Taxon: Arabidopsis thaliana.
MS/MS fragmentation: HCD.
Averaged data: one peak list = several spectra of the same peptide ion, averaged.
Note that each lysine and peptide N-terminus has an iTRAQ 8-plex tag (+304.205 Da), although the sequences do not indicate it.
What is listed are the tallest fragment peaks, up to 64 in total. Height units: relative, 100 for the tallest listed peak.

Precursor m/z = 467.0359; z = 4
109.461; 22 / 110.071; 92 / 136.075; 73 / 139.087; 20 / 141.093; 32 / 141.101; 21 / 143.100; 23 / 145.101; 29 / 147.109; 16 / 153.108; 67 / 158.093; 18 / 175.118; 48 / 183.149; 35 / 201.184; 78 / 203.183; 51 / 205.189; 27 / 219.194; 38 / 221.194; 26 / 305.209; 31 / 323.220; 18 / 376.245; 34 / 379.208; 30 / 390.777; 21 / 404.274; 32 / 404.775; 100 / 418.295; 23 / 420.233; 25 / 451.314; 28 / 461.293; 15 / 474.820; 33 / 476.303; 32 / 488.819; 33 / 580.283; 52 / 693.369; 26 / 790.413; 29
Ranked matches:
1. AKPAVPLGANYR - 99%
Modified residues: only the fixed ones
Protein: Glucose-1-phosphate adenylyltransferase small subunit, chloroplastic (APS1, P55228)
Order not fixed by the main ion series: P3-A4, G8-Y11
Fragment assignments:
109.461; 22 <?> / 110.071; 92 <?> / 136.075; 73 <immonium Y> / 139.087; 20 <?> / 141.093; 32 <?> / 141.101; 21 <?> / 143.100; 23 <?> / 145.101; 29 <?> / 147.109; 16 <?> / 153.108; 67 <?> / 158.093; 18 <y1-17> / 175.118; 48 <y1> / 183.149; 35 <?> / 201.184; 78 <?> / 203.183; 51 <?> / 205.189; 27 <?> / 219.194; 38 <?> / 221.194; 26 <?> / 305.209; 31 <tag ion> / 323.220; 18 <?> / 376.245; 34 <b1> / 379.208; 30 <?> / 390.777; 21 <?> / 404.274; 32 <?> / 404.775; 100 <b2^2> / 418.295; 23 <?> / 420.233; 25 <?> / 451.314; 28 <?> / 461.293; 15 <?> / 474.820; 33 <?> / 476.303; 32 <?> / 488.819; 33 <b4^2> / 580.283; 52 <y5> / 693.369; 26 <y6> / 790.413; 29 <y7>